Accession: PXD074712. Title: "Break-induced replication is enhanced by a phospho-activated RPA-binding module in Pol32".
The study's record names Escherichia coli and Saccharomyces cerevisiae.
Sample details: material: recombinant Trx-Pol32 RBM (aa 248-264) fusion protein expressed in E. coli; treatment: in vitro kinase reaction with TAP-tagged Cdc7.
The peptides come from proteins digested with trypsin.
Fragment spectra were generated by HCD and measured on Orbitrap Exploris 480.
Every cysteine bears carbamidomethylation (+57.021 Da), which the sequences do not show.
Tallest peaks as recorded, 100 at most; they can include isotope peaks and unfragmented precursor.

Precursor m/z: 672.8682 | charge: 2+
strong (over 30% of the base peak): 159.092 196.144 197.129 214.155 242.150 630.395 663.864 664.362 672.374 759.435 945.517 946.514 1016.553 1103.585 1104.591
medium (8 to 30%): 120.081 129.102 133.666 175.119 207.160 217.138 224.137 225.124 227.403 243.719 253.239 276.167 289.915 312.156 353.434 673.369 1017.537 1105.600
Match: QLSAWEAGILTR
Confidence: 0.99
Other possibilities: nothing close
Calculated mass: 1343.7197 Da | Mass error: +1.6 ppm | Protein match: Uncharacterized protein YghW (yghW, P64576) | Location: 51-62 | Taxon: Escherichia coli | Neutral mass: 1343.722 Da
Labelled peaks: 1103.585 y10; 759.435 y7; 214.155 a2; 630.395 y6; 1104.591 y10 iso1; 159.092 imm. W; 663.864 prec-H2O²⁺; 664.362 prec-H2O²⁺ iso1; 242.150 b2; 946.514 y8 iso1; 1016.553 y9; 945.517 y8; 312.156 b3-NH3; 224.137 b2-H2O; 1105.600 y10 iso2; 225.124 b2-NH3; 175.119 y1; 276.167 y2